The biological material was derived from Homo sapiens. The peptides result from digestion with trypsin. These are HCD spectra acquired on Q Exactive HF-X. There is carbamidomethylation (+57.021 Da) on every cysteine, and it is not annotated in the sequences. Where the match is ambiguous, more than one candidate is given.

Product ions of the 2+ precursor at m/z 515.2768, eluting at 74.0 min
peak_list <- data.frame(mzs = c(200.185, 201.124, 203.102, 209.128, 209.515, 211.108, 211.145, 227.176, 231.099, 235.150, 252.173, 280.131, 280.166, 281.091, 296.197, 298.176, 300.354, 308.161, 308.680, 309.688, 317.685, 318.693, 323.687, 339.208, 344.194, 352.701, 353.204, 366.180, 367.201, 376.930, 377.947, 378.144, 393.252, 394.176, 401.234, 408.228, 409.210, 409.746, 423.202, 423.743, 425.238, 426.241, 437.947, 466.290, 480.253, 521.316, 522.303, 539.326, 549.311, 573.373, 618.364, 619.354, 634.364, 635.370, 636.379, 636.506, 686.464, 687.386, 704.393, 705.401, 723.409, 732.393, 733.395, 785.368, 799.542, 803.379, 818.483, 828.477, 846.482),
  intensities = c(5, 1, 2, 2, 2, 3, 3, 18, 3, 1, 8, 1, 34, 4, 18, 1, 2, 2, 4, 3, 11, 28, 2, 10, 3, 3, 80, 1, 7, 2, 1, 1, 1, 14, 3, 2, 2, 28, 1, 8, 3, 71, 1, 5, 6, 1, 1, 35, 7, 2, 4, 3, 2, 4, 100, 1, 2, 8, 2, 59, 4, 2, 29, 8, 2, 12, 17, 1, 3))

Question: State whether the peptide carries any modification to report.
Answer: Yes, the peptide is modified: phosphorylation on S3 and a heavy SILAC label on R9.

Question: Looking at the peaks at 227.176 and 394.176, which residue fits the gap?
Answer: Between the peaks lies a gap of 167.000, matching serine (S) with phosphorylation, for which the residue mass is 166.998.

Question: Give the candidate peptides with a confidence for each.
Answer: LLS[+79.9663]PLSSAR[+6.0201], probability 0.99

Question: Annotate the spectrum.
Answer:
- 201.124: int. LS
- 211.145: int. PL
- 227.176: b2
- 235.150: y2-NH3
- 280.166: int. PLS-H2O
- 281.091: int. LS[+79.9663]
- 296.197: b3-H3PO4
- 298.176: int. PLS
- 309.688: y6-H2O++
- 318.693: y6++
- 339.208: y3
- 353.204: y7-H3PO4++
- 366.180: a3
- 378.144: int. LS[+79.9663]P
- 393.252: b4-H3PO4
- 394.176: b3
- 408.228: y4-H2O
- 409.210: y4-NH3
- 409.746: y8-H3PO4++
- 426.241: y4
- 466.290: precursor-H3PO4++
- 521.316: y5-H2O
- 522.303: y5-NH3
- 539.326: y5
- 618.364: y6-H2O
- 619.354: y6-NH3
- 636.379: y6
- 705.401: y7-H3PO4
- 785.368: y7-H2O
- 803.379: y7
- 818.483: y8-H3PO4

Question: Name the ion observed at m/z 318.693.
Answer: The ion y6++ accounts for m/z 318.693: the last 6 residues (PLSSAR), charge 2+.

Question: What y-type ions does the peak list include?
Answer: y3, y4, y5, y6 and y7.

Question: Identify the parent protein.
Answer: Isoform 2 of Ribonucleoprotein PTB-binding 1 (RAVER1, Q8IY67-2), residues 565 to 573.